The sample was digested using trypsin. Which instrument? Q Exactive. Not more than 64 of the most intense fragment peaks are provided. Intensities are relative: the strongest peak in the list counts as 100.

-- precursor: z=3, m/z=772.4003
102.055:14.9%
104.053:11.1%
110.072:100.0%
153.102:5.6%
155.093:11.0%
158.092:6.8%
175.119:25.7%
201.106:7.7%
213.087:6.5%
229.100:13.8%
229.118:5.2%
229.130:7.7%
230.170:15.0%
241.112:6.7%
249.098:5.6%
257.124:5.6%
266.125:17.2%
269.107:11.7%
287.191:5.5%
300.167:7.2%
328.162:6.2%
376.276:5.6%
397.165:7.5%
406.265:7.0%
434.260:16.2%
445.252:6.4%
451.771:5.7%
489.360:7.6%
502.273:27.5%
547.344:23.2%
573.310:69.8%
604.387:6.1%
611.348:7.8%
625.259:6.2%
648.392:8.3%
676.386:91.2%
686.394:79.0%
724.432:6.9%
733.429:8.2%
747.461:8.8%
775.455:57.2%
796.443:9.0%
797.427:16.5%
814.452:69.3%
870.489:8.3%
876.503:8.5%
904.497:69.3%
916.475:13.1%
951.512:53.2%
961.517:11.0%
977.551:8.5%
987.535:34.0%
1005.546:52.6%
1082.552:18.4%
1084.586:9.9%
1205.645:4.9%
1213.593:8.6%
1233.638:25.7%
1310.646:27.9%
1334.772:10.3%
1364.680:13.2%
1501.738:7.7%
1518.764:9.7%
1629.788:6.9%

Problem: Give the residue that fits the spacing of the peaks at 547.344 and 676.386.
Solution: Gap: 129.042 | Match: glutamate (E) | Residue mass: 129.043

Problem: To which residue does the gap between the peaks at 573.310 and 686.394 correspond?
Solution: Spacing 113.084 -> leucine or isoleucine (L/I), residue mass 113.084.

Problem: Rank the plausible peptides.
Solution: (tmt)-GFLEVETPMMHQIAGGAAAR
How sure: almost certain, 99%

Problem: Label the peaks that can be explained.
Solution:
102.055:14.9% immonium E
104.053:11.1% immonium M
110.072:100.0% immonium H
153.102:5.6% ?
155.093:11.0% ?
158.092:6.8% y1-NH3
175.119:25.7% y1
201.106:7.7% int(PM-CO)
213.087:6.5% ?
229.100:13.8% int(PM)
229.118:5.2% int(EV)
229.130:7.7% y2-NH3
230.170:15.0% whole tag
241.112:6.7% int(MH-CO)
249.098:5.6% ?
257.124:5.6% int(AGGA)
266.125:17.2% int(HQ)
269.107:11.7% int(MH)
287.191:5.5% b1
300.167:7.2% y3-NH3
328.162:6.2% ?
376.276:5.6% ?
397.165:7.5% int(MHQ)
406.265:7.0% a2
434.260:16.2% b2
445.252:6.4% y5
451.771:5.7% ?
489.360:7.6% ?
502.273:27.5% y6
547.344:23.2% b3
573.310:69.8% y7
604.387:6.1% ?
611.348:7.8% ?
625.259:6.2% int(PMMHQ)
648.392:8.3% a4
676.386:91.2% b4
686.394:79.0% y8
724.432:6.9% ?
733.429:8.2% ?
747.461:8.8% a5
775.455:57.2% b5
796.443:9.0% ?
797.427:16.5% y9-NH3
814.452:69.3% y9
870.489:8.3% ?
876.503:8.5% a6
904.497:69.3% b6
916.475:13.1% ?
951.512:53.2% y10
961.517:11.0% ?
977.551:8.5% a7
987.535:34.0% b7-H2O
1005.546:52.6% b7
1082.552:18.4% y11
1084.586:9.9% b8-H2O
1205.645:4.9% a9
1213.593:8.6% y12
1233.638:25.7% b9
1310.646:27.9% y13
1334.772:10.3% ?
1364.680:13.2% b10
1501.738:7.7% b11
1518.764:9.7% ?
1629.788:6.9% b12